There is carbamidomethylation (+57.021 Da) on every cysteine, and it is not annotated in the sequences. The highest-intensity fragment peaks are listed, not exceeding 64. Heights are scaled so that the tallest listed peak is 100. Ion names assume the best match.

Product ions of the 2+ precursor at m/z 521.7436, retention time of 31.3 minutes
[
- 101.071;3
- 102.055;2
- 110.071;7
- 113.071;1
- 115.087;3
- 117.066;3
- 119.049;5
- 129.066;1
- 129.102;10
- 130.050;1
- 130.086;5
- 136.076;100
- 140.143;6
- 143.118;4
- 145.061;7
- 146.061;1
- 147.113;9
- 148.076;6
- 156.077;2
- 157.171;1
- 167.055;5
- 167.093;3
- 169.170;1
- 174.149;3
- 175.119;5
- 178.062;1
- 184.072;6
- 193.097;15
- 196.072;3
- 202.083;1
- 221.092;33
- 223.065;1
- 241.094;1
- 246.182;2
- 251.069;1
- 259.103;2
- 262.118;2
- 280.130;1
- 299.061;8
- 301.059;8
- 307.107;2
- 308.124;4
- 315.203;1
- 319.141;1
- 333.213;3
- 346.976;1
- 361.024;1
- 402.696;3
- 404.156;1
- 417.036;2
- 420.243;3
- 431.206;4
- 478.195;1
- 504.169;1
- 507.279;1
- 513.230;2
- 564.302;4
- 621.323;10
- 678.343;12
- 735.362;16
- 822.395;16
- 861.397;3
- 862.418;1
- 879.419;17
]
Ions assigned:
117.066,GS-CO internal
129.102,y(1)-H2O
130.086,y(1)-NH3
136.076,imm Y
145.061,GS internal
147.113,y(1)
184.072,GSG-H2O internal
193.097,a(2)
202.083,GSG internal
221.092,b(2)
246.182,y(2)
259.103,GSGG internal
280.130,a(3)
308.124,b(3)
315.203,y(3)-H2O
333.213,y(3)
402.696,y(10)-H2O^2+
404.156,b(5)-H2O
420.243,y(4)
431.206,y(11)-H2O^2+
507.279,y(5)
513.230,prec-NH3^2+
564.302,y(6)
621.323,y(7)
678.343,y(8)
735.362,y(9)
822.395,y(10)
861.397,y(11)-H2O
879.419,y(11)
Candidate peptides:
1. YGSGGGGSSSVK (99%)
Mods: none
Chemical formula: C42H67N13O18
Calculated monoisotopic mass: 1041.4727 Da
Mass error: -0.1 ppm
Explained intensity: 75%
Cleavages seen: 11 of 11
Source protein: Keratin, type II cytoskeletal 2 epidermal (KRT2, P35908)
Location: 612-623
Protein's organism: Homo sapiens
Measured neutral mass: 1041.473 Da
Residues whose order the peaks leave open: none

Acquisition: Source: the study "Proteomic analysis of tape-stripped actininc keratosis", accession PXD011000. The sample was sourced from Homo sapiens. Conditions of this sample: material: skin stratum corneum (tape strip); clinical group: actinic keratosis lesion. Digestion of the proteins employed trypsin. Spectra were acquired by HCD fragmentation; the instrument was Q Exactive.